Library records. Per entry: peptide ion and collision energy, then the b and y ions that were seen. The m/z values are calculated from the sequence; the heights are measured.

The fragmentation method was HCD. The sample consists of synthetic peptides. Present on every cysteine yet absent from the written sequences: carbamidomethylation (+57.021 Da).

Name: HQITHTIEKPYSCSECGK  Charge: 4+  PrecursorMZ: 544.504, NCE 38
147.1128	65	y1
204.1343	39	y2
266.1248	62	b2
309.1613	48	b5++
359.6852	45	b6++
364.1649	81	y3
379.2088	30	b3
480.2565	50	b4
480.7485	25	b8++
493.2075	22	y4
580.2396	72	y5
608.2603	10	y10++
617.3154	23	b5
718.3631	10	b6
718.3701	10	b12++
740.2702	42	y6
827.3022	89	y7
831.4471	12	b7
960.4897	16	b8
990.3655	30	y8
1087.4183	100	y9

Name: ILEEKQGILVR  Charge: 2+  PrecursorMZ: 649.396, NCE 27
175.1190	22	y1
227.1754	51	b2
274.1874	8	y2
356.2180	21	b3
387.2714	22	y3
407.2689	10	y7++
471.7902	28	y8++
485.2606	19	b4
500.3555	5	y4
536.3115	77	y9++
557.3770	51	y5
592.8535	100	y10++
613.3555	11	b5
685.4355	80	y6
741.4141	19	b6
798.4356	5	b7
813.5305	44	y7
911.5197	8	b8
942.5731	43	y8
1024.6038	3	b9
1071.6157	68	y9
1123.6721	8	b10
1184.6997	6	y10

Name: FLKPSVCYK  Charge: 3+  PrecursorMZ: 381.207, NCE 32
147.1128	14	y1
195.1310	1	b3++
235.6070	2	y3++
261.1598	4	b2
287.1734	1	b5++
310.1761	23	y2
377.1836	31	y6++
389.2547	1	b3
441.2311	11	y7++
470.2068	54	y3
486.3075	1	b4
497.7731	1	y8++
569.2752	15	y4
573.3395	4	b5
656.3073	24	y5
672.4079	1	b6
753.3600	100	y6
881.4550	1	y7

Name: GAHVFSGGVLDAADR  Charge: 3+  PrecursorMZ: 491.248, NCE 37
129.0659	5	b2
175.1190	57	y1
181.0951	9	y3++
266.1248	43	b3
361.1830	24	y3
365.1932	32	b4
432.2201	81	y4
512.2616	9	b5
547.2471	100	y5
660.3311	43	y6
713.3365	52	b8
812.4050	23	b9

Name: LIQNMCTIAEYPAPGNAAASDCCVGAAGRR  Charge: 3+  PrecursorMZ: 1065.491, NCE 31
175.1190	12	y1
227.1754	12	b2
355.2340	12	b3
469.2769	12	b4
503.7371	12	y9++
587.3372	4	y6
600.3174	12	b5
604.7666	3	y11++
640.2852	3	y12++
675.8037	5	y13++
711.3223	6	y14++
768.3438	3	y15++
845.3809	49	y17++
861.3958	3	b7
880.8994	7	y18++
929.4258	100	y19++
974.4798	3	b8
1006.4669	40	y9
1010.9575	72	y20++
1075.4788	36	y21++
1110.9973	89	y22++
1121.4939	2	y10
1167.5393	39	y23++
1218.0631	35	y24++
1298.0785	52	y25++
1363.5988	15	y26++
1420.6202	26	y27++
1421.6372	28	y14
1484.6495	9	y28++

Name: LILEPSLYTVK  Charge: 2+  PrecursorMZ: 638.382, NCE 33
147.1128	4	y1
227.1754	65	b2
246.1812	2	y2
340.2595	12	b3
347.2289	11	y3
404.2342	21	y7++
469.3021	4	b4
510.2922	13	y4
623.3763	5	y5
710.4083	7	y6
807.4611	100	y7
936.5037	23	y8
1049.5878	55	y9
1162.6718	3	y10

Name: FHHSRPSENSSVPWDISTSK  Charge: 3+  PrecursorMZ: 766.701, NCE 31
147.1128	8	y1
234.1448	11	y2
285.1346	95	b2
335.1925	7	y3
422.2245	20	y4
467.2375	45	y8++
489.7307	2	b8++
535.3086	21	y5
546.7521	5	b9++
590.2681	11	b10++
633.7842	24	b11++
650.3356	16	y6
660.8251	2	y12++
683.3184	27	b12++
836.4149	13	y7
882.3979	12	b15++
895.4394	3	y16++
933.4677	99	y8
938.9399	33	b16++
938.9554	33	y17++
982.4559	6	b17++
1007.4849	100	y18++
1032.5360	6	y9
1119.5681	3	y10
1365.6294	20	b12

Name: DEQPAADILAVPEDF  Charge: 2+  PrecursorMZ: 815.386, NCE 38
166.0863	53	y1
245.0768	29	b2
281.1132	20	y2
373.1354	16	b3
410.1558	12	y3
470.1881	7	b4
507.2086	100	y4
606.2770	8	y5
727.2893	10	b7
840.3734	15	b8
1123.5630	7	b11